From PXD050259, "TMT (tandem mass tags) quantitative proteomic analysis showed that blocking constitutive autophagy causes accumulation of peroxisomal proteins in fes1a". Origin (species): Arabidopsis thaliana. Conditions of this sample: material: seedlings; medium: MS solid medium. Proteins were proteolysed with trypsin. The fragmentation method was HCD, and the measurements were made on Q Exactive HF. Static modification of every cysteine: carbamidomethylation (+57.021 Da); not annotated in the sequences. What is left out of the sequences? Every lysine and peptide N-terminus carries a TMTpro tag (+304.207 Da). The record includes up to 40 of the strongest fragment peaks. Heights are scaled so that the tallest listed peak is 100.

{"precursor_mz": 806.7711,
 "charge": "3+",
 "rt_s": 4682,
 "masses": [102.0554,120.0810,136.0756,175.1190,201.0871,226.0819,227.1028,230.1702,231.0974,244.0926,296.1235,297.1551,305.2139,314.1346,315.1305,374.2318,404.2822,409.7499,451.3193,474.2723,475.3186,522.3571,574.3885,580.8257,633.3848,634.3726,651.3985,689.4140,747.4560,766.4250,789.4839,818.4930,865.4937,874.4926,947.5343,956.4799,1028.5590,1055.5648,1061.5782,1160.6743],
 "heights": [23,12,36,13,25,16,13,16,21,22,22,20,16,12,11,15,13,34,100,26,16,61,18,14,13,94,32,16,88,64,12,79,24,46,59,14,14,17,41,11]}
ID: TLDIAENVTEYVDEAK, probability 0.99
Mods: only the fixed ones; Chemical formula: C94[13C]14H174N20[15N]4O37; Calculated monoisotopic mass: 2417.2823 Da; Matched intensity: 70%; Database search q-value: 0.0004; Order taken from the database: T1-D3, V8-E10
Peak annotations: 451.3193 y1 +K, 522.3571 y2 +A, 651.3985 y3 +E, 766.4250 y4 +D, 865.4937 y5 +V, 1028.5590 y6 +Y, 634.3726 b3 +TLD, 747.4560 b4 +I, 818.4930 b5 +A, 947.5343 b6 +E, 1061.5782 b7 +N, 633.3848 y3-H2O, 201.0871 internal AE, 226.0819 internal EN-H2O, 231.0974 internal TE, 244.0926 internal EN, 315.1305 internal AEN, 102.0554 imm. E, 136.0756 imm. Y, 305.2139 tag ion